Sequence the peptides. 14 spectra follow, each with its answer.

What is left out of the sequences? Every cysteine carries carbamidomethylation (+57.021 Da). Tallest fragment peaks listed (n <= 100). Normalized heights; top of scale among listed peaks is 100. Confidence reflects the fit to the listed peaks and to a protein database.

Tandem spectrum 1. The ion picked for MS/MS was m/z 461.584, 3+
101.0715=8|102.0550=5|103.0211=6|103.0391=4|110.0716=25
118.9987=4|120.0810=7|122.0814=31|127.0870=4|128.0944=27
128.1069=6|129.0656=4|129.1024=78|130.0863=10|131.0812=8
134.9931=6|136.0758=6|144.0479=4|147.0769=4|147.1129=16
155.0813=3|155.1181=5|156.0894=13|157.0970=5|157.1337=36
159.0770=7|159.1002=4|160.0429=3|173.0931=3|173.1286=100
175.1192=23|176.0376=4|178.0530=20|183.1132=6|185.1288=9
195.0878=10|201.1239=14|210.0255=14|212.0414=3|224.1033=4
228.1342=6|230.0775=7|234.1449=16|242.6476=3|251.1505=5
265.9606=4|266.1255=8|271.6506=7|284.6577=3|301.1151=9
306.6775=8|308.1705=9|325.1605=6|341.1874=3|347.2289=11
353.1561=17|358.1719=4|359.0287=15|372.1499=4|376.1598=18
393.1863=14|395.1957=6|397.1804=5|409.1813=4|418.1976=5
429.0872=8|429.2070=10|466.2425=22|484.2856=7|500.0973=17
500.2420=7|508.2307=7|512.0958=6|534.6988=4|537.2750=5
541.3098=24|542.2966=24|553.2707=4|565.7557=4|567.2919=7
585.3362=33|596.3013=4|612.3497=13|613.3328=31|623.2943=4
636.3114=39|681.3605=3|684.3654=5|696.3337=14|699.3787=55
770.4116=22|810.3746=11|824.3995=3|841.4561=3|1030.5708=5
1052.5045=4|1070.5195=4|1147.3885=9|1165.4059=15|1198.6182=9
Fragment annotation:
  147.1129 y1 +K
  234.1449 y2 +S
  347.2289 y3 +I
  484.2856 y4 +H
  242.6476 y4(2+)
  541.3098 y5 +G
  612.3497 y6 +A
  306.6775 y6(2+)
  699.3787 y7 +S
  770.4116 y8 +A
  841.4561 y9 +A
  1070.5195 y11 +ND
  1198.6182 y12 +K
  185.1288 b2 +AL
  542.2966 b5 +KND
  271.6506 b5(2+)
  613.3328 b6 +A
  684.3654 b7 +A
  129.1024 y1-H2O
  130.0863 y1-NH3
  341.1874 y7-H2O(2+)
  1052.5045 y11-H2O
  596.3013 b6-NH3
  157.1337 a2
  585.3362 a6
  266.1255 int. AGH
  301.1151 int. NDA
  308.1705 int. GHI
  353.1561 int. SAGH
  358.1719 int. KND
  372.1499 int. NDAA
  429.2070 int. KNDA
  110.0716 immonium H
Possible sequences:
  ALKNDAASAGHISK	0.99

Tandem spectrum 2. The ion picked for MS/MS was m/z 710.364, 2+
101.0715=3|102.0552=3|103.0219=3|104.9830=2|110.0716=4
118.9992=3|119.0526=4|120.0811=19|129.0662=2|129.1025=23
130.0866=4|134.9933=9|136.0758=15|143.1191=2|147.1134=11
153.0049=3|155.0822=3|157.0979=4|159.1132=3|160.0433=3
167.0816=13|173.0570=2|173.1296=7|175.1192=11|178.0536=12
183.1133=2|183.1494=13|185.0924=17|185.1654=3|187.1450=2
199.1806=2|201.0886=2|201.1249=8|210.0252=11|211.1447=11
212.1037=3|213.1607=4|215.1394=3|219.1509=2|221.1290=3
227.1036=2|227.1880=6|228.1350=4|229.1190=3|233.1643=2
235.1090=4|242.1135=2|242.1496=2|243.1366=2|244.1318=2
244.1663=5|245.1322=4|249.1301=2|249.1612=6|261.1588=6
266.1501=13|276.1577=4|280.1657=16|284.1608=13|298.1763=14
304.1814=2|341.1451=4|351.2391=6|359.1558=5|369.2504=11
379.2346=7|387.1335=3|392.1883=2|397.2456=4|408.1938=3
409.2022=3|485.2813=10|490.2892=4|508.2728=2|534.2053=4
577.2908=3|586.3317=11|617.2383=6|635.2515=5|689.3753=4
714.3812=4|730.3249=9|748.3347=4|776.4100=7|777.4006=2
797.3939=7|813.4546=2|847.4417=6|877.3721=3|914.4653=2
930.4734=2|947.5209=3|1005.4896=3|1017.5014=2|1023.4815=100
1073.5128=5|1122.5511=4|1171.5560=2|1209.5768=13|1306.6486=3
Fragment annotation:
  147.1134 y1 +K
  276.1577 y2 +E
  490.2892 y4 +TI
  797.3939 y6 +CF
  1023.4815 y8 +PE
  1122.5511 y9 +V
  1209.5768 y10 +S
  1306.6486 y11 +P
  211.1447 b2 +LP
  298.1763 b3 +S
  397.2456 b4 +V
  129.1025 y1-H2O
  130.0866 y1-NH3
  280.1657 b3-H2O
  379.2346 b4-H2O
  183.1494 a2
  369.2504 a4
  266.1501 int. PSV-H2O
  284.1608 int. PSV
  387.1335 int. PEC
  534.2053 int. PECF
  635.2515 int. PECFT
  748.3347 int. PECFTI
  102.0552 immonium E
  120.0811 immonium F
Possible sequences:
  LPSVPECFTIEK	0.99

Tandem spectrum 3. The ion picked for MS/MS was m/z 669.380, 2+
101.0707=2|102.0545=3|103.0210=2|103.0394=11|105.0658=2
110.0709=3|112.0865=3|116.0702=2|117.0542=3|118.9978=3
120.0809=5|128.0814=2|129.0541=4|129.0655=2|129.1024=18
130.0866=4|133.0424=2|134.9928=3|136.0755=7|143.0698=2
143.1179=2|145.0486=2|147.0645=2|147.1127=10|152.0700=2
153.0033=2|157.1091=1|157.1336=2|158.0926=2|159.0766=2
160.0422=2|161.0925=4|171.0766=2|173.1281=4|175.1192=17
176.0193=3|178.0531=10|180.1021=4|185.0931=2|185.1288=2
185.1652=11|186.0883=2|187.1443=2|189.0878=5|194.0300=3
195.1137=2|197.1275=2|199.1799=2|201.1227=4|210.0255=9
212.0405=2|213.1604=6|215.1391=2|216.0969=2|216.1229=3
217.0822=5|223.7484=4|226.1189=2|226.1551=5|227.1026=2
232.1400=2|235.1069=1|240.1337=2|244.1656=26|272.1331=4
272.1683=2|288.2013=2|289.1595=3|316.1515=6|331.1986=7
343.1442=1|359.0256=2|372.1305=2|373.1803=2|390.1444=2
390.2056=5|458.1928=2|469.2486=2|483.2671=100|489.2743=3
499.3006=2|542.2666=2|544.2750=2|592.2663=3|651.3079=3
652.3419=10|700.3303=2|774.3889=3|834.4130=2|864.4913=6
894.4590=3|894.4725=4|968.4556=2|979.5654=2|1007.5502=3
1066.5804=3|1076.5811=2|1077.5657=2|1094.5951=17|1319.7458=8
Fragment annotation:
  147.1127 y1 +K
  244.1656 y2 +P
  331.1986 y3 +S
  469.2486 b4
  894.4725 b8
  1007.5502 b9 +L
  1094.5951 b10 +S
  129.1024 y1-H2O
  130.0866 y1-NH3
  226.1551 y2-H2O
  979.5654 y9-H2O
  1066.5804 y10-H2O
  1076.5811 b10-H2O
  1077.5657 b10-NH3
  101.0707 immonium Q
  112.0865 immonium R-NH3
Possible sequences:
  RPSQPLNTLSPK	0.90

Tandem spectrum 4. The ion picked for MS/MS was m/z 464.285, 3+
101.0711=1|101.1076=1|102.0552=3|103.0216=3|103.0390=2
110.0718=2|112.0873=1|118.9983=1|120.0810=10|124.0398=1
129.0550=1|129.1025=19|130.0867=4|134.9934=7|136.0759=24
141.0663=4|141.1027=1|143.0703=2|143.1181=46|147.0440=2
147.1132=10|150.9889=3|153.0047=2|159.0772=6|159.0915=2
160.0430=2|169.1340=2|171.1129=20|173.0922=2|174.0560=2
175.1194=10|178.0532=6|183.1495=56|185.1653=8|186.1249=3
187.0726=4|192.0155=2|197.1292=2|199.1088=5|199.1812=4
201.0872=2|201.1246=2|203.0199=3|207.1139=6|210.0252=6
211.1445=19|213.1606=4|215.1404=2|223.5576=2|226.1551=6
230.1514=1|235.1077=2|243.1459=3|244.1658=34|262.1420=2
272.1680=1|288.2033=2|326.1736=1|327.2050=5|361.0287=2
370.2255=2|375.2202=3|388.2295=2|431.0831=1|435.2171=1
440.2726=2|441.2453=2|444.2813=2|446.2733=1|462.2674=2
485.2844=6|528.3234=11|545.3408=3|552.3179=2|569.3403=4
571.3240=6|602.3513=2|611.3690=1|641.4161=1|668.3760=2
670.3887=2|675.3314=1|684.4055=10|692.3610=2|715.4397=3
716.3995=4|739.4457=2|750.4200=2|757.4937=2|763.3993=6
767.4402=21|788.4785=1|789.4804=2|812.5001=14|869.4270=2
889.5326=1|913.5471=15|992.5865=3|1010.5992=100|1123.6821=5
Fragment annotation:
  147.1132 y1 +K
  244.1658 y2 +P
  571.3240 y5 +NNV
  684.4055 y6 +L
  812.5001 y7 +K
  913.5471 y8 +T
  1010.5992 y9 +P
  1123.6821 y10 +L
  171.1129 b2 +AV
  129.1025 y1-H2O
  130.0867 y1-NH3
  226.1551 y2-H2O
  992.5865 y9-H2O
  143.1181 a2
  169.1340 int. VP-CO
  183.1495 int. PL-CO
  197.1292 int. VP
  199.1088 int. PT
  211.1445 int. PL
  230.1514 int. TK
  327.2050 int. PTK
  441.2453 int. LNNV
  668.3760 int. PTKLNN
  101.1076 immonium K
Possible sequences:
  AVPLPTKLNNVPK	0.99

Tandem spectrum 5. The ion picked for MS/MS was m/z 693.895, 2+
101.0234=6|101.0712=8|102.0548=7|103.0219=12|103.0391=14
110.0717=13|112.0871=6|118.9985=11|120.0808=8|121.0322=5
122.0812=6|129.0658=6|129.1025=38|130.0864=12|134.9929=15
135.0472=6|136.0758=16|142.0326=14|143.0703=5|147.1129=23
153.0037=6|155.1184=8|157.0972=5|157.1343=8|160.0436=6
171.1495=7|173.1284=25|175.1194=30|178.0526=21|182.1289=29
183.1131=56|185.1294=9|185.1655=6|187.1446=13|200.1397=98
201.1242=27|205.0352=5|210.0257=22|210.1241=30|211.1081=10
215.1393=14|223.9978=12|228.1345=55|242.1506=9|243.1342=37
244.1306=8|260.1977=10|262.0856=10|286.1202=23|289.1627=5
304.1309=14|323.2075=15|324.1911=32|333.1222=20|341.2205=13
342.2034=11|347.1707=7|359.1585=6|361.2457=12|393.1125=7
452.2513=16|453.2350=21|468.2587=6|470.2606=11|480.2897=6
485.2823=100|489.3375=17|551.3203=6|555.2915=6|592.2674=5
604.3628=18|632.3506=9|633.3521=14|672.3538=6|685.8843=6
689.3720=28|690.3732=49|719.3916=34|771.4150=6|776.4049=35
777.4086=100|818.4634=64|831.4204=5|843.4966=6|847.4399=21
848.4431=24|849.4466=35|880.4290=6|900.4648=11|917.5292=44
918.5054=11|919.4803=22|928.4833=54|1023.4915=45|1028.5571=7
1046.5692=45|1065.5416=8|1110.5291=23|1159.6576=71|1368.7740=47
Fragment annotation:
  175.1194 y1 +R
  592.2674 y6
  1046.5692 y10
  1159.6576 y11 +I
  228.1345 b2 +VQ
  341.2205 b3 +I
  1028.5571 y10-H2O
  210.1241 b2-H2O
  211.1081 b2-NH3
  323.2075 b3-H2O
  324.1911 b3-NH3
  200.1397 a2
  101.0712 immonium Q
  102.0548 immonium E
  112.0871 immonium R-NH3
Possible sequences:
  VQILKGRGSSEGR	0.90

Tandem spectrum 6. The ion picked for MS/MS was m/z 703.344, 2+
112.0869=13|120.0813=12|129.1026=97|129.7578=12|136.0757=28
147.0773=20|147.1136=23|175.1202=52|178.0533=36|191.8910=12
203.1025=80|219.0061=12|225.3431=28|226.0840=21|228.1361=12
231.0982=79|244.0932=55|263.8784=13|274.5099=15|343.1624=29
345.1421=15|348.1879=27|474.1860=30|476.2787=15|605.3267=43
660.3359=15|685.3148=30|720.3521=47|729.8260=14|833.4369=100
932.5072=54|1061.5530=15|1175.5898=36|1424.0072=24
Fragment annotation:
  147.1136 y1 +K
  348.1879 y3 +NS
  476.2787 y4 +K
  605.3267 y5 +E
  720.3521 y6 +D
  833.4369 y7 +L
  932.5072 y8 +V
  1061.5530 y9 +E
  1175.5898 y10 +N
  231.0982 b2 +TE
  345.1421 b3 +N
  474.1860 b4 +E
  129.1026 y1-H2O
  203.1025 a2
  226.0840 int. EN-H2O
  244.0932 int. EN
  343.1624 int. NEV
Possible sequences:
  TENEVLDEKNSK	0.99

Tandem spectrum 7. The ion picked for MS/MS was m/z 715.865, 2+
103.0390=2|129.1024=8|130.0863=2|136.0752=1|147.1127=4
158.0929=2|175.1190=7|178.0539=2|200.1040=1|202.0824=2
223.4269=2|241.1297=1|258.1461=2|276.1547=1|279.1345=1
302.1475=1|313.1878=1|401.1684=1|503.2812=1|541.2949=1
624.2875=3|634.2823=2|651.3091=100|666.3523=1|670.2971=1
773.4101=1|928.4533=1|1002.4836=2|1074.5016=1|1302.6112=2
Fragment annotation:
  147.1127 y1 +K
  276.1547 y2 +E
  503.2812 y4 +NL
  773.4101 y7 +NGV
  1002.4836 y9 +ND
  1302.6112 y12 +SNV
  928.4533 b9
  129.1024 y1-H2O
  130.0863 y1-NH3
  258.1461 y2-H2O
Possible sequences:
  KSNVNDNGVNLEK	0.90

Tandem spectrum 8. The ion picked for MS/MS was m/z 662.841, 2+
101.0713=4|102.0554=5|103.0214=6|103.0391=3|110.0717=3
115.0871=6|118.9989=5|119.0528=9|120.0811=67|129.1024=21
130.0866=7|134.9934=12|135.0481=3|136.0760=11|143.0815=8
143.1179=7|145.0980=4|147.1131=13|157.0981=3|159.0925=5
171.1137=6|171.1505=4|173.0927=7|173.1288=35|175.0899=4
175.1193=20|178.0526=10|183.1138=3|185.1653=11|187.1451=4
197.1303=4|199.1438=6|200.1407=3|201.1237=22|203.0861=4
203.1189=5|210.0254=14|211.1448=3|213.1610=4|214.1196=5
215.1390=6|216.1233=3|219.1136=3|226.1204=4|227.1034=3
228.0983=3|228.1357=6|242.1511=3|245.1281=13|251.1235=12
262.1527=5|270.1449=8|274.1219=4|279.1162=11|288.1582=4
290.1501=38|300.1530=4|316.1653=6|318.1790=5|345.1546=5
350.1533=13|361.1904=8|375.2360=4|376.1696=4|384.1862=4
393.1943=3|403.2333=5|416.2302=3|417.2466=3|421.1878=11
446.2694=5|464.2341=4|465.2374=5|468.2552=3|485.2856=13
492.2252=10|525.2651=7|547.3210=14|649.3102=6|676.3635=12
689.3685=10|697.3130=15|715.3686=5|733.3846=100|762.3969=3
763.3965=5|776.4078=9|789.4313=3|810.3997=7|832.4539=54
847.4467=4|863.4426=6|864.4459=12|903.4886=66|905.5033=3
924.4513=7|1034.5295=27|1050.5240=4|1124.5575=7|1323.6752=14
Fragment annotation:
  147.1131 y1 +K
  525.2651 y5
  697.3130 y7 +GD
  810.3997 y8 +L
  924.4513 y9 +N
  1124.5575 y11 +SL
  201.1237 b2 +SL
  288.1582 b3 +S
  129.1024 y1-H2O
  130.0866 y1-NH3
  200.1407 y2-H2O
  183.1138 b2-H2O
  270.1449 b3-H2O
  173.1288 a2
  136.0760 immonium Y
Possible sequences:
  SLSLNLGDYGSAK	0.90
Likely interfering peptide: AAFMAVGETALSR/2 at m/z 662.34, with b2 143.0815, y1 175.1193, y2 262.1527, b3 290.1501, y3 375.2360, b4 421.1878, y4 446.2694, b5 492.2252, y5 547.3210, y6 676.3635, y7 733.3846, y8 832.4539, y9 903.4886, y10 1034.5295

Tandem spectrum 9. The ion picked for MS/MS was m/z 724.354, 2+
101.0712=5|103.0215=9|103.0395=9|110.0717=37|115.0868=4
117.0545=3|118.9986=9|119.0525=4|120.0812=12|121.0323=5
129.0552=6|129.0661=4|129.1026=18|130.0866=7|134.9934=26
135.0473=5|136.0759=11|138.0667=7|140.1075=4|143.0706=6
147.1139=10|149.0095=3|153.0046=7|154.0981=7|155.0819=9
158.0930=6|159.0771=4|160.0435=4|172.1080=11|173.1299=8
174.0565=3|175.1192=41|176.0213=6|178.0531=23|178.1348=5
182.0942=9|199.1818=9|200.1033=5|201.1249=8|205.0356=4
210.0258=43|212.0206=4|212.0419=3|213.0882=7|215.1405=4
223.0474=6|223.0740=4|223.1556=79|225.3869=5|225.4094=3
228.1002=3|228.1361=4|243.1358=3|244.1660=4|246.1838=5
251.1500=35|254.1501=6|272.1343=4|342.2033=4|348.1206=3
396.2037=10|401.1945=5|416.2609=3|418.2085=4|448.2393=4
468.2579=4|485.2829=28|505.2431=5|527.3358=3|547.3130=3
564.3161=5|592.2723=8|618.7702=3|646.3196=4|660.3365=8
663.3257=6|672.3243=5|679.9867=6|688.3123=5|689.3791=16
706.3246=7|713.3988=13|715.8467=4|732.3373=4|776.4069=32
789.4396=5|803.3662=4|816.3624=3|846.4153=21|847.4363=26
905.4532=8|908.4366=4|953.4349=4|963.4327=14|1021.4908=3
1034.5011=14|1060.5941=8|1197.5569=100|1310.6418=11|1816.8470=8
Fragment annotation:
  175.1192 y1 +R
  416.2609 y3 +QL
  663.3257 y5 +CS
  776.4069 y6 +I
  905.4532 y7 +E
  1034.5011 y8 +E
  1197.5569 y9 +Y
  1310.6418 y10 +I
  251.1500 b2 +HI
  158.0930 y1-NH3
  485.2829 y4-H2O
  396.2037 b3-H2O
  223.1556 a2
  715.8467 prec-NH3(2+)
  215.1405 int. EI-CO
  243.1358 int. EI
  101.0712 immonium Q
  110.0717 immonium H
  136.0759 immonium Y
Possible sequences:
  HIYEEICSQLR	0.99

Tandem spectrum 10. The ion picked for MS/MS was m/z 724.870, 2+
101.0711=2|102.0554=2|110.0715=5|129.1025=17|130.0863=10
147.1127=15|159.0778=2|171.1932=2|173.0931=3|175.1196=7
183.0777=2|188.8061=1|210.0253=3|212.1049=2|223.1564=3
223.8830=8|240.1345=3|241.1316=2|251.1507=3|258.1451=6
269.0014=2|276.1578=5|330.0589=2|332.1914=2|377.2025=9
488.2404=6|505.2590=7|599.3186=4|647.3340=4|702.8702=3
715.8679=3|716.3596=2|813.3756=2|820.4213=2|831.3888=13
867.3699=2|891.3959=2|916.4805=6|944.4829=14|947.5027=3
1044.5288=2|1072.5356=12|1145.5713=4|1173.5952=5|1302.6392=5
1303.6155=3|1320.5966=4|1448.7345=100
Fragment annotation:
  147.1127 y1 +K
  276.1578 y2 +E
  377.2025 y3 +T
  505.2590 y4 +Q
  831.3888 b7
  944.4829 b8 +I
  1072.5356 b9 +Q
  1173.5952 b10 +T
  1302.6392 b11 +E
  129.1025 y1-H2O
  130.0863 y1-NH3
  258.1451 y2-H2O
  488.2404 y4-NH3
  241.1316 b2-NH3
  813.3756 b7-H2O
  916.4805 a8
  715.8679 prec-H2O(2+)
  716.3596 prec-NH3(2+)
  1448.7345 prec
  101.0711 immonium Q
  102.0554 immonium E
Possible sequences:
  TRNEQTTIQTEK	0.90

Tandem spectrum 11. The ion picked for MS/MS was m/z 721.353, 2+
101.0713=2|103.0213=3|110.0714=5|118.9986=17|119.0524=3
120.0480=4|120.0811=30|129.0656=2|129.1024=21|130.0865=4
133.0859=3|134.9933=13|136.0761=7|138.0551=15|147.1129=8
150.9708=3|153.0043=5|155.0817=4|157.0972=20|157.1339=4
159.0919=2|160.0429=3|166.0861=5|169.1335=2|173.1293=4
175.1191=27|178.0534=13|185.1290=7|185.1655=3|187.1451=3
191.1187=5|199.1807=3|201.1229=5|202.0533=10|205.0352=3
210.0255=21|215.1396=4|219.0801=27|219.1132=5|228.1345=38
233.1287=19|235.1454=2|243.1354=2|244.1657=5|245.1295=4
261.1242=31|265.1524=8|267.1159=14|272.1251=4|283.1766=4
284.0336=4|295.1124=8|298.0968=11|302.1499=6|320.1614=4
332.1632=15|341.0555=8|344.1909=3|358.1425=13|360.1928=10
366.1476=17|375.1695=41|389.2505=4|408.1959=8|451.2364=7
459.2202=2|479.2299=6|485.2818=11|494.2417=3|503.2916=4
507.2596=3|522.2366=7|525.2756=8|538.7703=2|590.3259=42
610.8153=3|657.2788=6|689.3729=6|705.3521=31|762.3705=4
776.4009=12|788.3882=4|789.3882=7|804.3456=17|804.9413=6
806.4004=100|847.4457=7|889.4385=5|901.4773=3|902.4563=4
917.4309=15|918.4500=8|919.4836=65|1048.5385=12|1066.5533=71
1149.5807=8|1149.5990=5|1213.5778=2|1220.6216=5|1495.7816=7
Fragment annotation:
  166.0861 y1 +F
  265.1524 y2 +V
  525.2756 y4 +PY
  298.0968 b2 +HC
  657.2788 b5 +PYV
  804.3456 b6 +F
  917.4309 b7 +I
  459.2202 b7(2+)
  507.2596 y4-H2O
  889.4385 a7
  110.0714 immonium H
  120.0811 immonium F
  136.0761 immonium Y
Possible sequences:
  HCPYVFIPYVF	0.90

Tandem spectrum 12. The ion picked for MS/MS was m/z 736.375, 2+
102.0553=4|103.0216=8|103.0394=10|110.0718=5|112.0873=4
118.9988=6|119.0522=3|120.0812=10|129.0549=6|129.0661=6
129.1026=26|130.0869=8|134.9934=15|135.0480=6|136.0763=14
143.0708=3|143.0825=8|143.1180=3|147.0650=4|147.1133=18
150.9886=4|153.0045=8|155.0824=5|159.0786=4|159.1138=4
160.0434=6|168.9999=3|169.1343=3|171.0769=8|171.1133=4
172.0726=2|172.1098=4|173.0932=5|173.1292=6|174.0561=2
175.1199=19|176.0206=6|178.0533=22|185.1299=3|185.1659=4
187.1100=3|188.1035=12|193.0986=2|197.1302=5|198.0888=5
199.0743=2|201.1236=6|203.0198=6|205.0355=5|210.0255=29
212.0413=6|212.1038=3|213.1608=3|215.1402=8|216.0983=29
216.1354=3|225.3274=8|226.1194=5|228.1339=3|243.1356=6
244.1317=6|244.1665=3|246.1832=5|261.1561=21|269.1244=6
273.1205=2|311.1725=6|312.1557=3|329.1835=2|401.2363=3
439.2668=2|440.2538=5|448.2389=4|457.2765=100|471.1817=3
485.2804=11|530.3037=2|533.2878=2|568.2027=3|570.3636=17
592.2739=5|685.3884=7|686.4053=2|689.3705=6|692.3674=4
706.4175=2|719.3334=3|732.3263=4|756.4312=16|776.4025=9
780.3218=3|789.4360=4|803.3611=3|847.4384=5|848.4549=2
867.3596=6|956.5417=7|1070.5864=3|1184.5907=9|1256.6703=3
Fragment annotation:
  147.1133 y1 +K
  261.1561 y2 +N
  457.2765 y4 +PV
  570.3636 y5 +I
  685.3884 y6 +D
  756.4312 y7 +A
  956.5417 y9 +SL
  1070.5864 y10 +N
  216.0983 b2 +NT
  129.1026 y1-H2O
  130.0869 y1-NH3
  244.1317 y2-NH3
  439.2668 y4-H2O
  440.2538 y4-NH3
  198.0888 b2-H2O
  199.0743 b2-NH3
  269.1244 b3-H2O
  188.1035 a2
  311.1725 int. PVN
Possible sequences:
  NTADNSLADIPVNK	0.99

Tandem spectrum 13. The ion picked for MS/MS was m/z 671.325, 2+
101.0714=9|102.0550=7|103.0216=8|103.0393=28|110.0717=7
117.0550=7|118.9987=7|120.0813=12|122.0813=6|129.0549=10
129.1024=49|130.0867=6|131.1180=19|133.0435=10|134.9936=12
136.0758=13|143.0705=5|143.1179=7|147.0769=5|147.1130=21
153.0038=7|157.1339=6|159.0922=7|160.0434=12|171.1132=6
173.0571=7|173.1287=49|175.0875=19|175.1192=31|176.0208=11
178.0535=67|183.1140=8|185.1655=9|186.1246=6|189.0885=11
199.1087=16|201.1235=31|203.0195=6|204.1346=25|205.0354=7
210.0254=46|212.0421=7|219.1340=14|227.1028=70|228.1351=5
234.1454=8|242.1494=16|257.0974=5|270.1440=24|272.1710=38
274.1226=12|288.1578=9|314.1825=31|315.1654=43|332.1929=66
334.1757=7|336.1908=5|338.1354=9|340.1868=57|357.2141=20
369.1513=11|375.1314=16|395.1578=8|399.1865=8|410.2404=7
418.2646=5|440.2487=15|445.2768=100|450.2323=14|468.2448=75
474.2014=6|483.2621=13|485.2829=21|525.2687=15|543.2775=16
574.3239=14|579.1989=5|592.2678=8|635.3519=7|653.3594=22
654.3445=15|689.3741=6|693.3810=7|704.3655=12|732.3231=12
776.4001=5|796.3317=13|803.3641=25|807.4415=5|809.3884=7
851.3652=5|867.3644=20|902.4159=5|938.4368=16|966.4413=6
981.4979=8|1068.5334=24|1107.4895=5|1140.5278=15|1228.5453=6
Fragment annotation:
  147.1130 y1 +K
  418.2646 y4 +ASL
  693.3810 y6 +FQ
  807.4415 y7 +N
  981.4979 y9 +SS
  1068.5334 y10 +S
  1228.5453 y11 +C
  274.1226 b2 +IC
  796.3317 b7
  129.1024 y1-H2O
  130.0867 y1-NH3
  101.0714 immonium Q
  120.0813 immonium F
  133.0435 immonium C(cam)
Possible sequences:
  ICSSSNFQASLK	0.90

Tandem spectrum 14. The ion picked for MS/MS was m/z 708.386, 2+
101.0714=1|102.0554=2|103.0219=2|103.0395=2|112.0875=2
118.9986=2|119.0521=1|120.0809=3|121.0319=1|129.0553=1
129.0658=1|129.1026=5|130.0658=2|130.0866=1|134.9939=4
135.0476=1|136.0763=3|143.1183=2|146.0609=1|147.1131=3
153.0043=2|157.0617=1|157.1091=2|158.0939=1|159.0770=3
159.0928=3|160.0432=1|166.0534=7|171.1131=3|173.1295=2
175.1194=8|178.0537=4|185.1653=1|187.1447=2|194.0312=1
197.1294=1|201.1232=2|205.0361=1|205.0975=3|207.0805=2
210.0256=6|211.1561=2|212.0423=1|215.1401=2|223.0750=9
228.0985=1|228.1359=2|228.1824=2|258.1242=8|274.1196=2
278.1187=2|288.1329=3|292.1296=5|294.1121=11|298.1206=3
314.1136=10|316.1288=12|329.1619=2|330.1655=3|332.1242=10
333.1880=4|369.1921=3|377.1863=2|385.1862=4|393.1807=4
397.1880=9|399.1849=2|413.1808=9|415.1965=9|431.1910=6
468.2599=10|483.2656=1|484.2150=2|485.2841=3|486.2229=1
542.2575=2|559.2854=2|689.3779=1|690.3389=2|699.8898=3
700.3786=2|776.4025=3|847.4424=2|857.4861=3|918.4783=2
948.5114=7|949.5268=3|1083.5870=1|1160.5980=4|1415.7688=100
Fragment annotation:
  175.1194 y1 +R
  333.1880 y3 +SA
  559.2854 y5 +PE
  948.5114 y8 +YLL
  1160.5980 y10 +PD
  468.2599 b4
  857.4861 b7 +YLL
  1083.5870 b9 +PE
  157.1091 y1-H2O
  158.0939 y1-NH3
  542.2575 y5-NH3
  228.1824 a2
  1415.7688 prec
  102.0554 immonium E
  112.0875 immonium R-NH3
  136.0763 immonium Y
Possible sequences:
  RVPDYLLPESAR	0.90

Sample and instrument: Species in the dataset: Chlamydomonas reinhardtii and Saccharomyces cerevisiae. Enzymatic digestion was performed using trypsin. Recorded on Q Exactive HF. Processing: isotope clusters collapsed and converted to charge 1; other peaks left as measured.